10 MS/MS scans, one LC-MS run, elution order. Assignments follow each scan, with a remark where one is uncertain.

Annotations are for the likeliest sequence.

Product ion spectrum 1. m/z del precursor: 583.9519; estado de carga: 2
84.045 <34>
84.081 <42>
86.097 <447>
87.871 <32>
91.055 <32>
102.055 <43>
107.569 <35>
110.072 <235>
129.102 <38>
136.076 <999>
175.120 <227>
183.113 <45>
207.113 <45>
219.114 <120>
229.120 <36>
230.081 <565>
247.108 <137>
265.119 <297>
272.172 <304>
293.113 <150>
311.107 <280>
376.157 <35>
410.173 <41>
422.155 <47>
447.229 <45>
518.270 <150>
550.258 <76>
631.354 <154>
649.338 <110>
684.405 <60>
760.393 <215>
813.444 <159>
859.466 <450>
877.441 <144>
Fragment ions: nothing assigned
Top hit: unassigned
Neutral mass: 1165.889 Da

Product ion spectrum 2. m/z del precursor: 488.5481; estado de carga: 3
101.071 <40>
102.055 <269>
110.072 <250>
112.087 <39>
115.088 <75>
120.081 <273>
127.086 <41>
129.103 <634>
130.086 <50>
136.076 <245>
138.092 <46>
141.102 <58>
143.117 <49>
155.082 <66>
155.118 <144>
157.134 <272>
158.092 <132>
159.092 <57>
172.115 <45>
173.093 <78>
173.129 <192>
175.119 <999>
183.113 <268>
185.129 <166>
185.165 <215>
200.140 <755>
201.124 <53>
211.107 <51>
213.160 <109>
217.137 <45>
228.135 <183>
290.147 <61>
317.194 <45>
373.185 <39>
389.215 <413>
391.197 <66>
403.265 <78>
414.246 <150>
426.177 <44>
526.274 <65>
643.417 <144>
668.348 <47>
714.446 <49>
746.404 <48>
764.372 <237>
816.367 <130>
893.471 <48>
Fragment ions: nothing assigned
Top hit: no confident match
Neutral mass: 1462.622 Da

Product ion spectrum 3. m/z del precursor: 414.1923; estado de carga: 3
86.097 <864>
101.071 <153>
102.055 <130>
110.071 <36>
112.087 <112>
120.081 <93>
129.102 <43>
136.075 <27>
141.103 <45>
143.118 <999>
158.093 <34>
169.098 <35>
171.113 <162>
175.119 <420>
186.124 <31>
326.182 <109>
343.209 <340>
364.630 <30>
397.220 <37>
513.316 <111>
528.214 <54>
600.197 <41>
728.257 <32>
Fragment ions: nothing assigned
Top hit: no peptide assigned
Neutral mass: 1239.555 Da

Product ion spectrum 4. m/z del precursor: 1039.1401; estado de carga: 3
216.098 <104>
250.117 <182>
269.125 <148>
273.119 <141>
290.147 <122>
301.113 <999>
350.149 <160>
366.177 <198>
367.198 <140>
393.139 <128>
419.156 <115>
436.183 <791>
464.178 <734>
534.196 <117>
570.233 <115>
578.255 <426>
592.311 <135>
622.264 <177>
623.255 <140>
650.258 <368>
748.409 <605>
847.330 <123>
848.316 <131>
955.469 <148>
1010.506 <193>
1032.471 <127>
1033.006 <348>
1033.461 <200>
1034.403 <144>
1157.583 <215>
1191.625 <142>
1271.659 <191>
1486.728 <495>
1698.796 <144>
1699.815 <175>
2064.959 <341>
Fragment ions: nothing assigned
Top hit: unknown
Neutral mass: 3114.398 Da
Several fragments fit a peptide of similar m/z: ADNYWNTGQPGPGGPDSEIFFDRGPAYGK/3 at m/z 1038.47, with b3 (301.113), y3 (367.198), b4 (464.178), y6 (592.311), b5 (650.258), y7 (748.409), y9 (1010.506), y13 (1486.728)

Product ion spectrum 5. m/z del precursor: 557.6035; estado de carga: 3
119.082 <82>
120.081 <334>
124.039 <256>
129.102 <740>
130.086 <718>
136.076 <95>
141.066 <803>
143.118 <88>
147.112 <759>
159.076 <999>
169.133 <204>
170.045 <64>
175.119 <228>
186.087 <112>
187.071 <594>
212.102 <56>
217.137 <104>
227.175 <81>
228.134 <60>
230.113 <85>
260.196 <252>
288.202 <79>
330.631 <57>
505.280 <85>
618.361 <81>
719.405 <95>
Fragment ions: nothing assigned
Top hit: none found
Neutral mass: 1669.789 Da

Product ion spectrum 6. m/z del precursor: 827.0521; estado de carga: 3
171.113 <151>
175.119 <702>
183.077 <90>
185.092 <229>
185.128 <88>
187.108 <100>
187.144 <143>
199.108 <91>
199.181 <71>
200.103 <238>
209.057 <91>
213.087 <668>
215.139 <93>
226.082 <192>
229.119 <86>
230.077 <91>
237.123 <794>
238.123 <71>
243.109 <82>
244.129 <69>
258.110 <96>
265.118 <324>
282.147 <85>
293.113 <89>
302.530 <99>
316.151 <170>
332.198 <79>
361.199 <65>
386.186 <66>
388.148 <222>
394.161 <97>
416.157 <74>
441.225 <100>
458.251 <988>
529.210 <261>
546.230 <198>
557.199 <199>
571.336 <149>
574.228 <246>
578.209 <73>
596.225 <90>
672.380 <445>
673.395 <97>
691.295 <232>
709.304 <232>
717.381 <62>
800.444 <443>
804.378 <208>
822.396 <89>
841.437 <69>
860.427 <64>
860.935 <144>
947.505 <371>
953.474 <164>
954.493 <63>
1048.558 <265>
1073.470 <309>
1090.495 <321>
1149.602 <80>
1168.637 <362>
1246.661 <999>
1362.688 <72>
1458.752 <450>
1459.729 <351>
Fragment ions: y1 (175.119), b4 (388.148), a5 (546.230), b5-NH3 (557.199), b5 (574.228), y15++ (860.427), y16++ (953.474), y9-NH3 (1073.470), y9 (1090.495)
Top hit: ASDNWWQAFLAVPEEERGSMR
Chance of being right: 90%
Monoisotopic mass: 2478.1386 Da | Bonds covered: 5 of 20 | Neutral mass: 2478.134 Da | Order taken from the database: A1-N4, Q7-V12, P13-M20

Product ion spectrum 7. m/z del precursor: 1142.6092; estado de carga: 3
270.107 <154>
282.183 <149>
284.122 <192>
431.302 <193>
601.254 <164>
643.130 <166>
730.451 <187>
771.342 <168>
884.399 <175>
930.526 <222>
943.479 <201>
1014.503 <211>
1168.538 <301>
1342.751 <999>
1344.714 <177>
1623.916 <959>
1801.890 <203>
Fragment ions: nothing assigned
Top hit: no confident match
Neutral mass: 3424.806 Da

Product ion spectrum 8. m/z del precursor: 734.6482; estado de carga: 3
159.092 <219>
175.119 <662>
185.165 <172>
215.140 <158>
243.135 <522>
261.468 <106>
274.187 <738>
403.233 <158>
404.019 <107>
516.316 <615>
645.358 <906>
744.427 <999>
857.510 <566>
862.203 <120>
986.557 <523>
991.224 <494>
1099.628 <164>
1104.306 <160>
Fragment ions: nothing assigned
Top hit: no peptide assigned
Neutral mass: 2200.923 Da

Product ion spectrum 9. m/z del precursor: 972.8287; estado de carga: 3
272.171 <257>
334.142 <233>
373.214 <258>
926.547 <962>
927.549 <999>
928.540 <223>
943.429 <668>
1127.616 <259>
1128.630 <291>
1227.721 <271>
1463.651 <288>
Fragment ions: y2 (272.171), internal AFD (334.142), y3 (373.214), y8 (926.547), y8 isotope (927.549), b18-H2O++ (943.429)
Top hit: HGSM(+15.99)FEPVAGEAFDLIVSSPPFVITPR
Chance of being right: 60%
Alternatives: anything else, 40%
Neutral mass: 2915.464 Da

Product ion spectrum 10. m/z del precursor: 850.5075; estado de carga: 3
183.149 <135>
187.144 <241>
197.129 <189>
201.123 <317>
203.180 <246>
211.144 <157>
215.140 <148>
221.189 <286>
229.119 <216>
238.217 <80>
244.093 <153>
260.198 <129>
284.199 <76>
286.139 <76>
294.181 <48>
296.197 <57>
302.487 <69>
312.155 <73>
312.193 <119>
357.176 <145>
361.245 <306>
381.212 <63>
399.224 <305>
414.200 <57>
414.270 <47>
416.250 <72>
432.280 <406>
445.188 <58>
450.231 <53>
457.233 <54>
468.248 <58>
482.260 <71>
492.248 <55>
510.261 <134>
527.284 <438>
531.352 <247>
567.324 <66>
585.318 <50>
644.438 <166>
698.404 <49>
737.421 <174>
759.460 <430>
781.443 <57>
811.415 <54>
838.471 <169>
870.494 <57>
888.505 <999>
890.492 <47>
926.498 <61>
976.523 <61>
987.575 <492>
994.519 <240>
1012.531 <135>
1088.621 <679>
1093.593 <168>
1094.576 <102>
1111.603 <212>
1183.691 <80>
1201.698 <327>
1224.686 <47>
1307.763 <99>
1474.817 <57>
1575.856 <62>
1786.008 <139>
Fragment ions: nothing assigned
Top hit: unidentified
Neutral mass: 2548.501 Da

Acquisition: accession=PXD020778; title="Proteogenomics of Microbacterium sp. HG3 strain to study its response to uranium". Source species: Microbacterium sp. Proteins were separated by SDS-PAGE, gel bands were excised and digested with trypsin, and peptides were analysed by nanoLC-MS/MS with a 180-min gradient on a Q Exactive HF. Recorded for this sample: strain: HG3. Peptides were generated by digestion with trypsin. Tandem mass spectra were obtained on Q Exactive HF.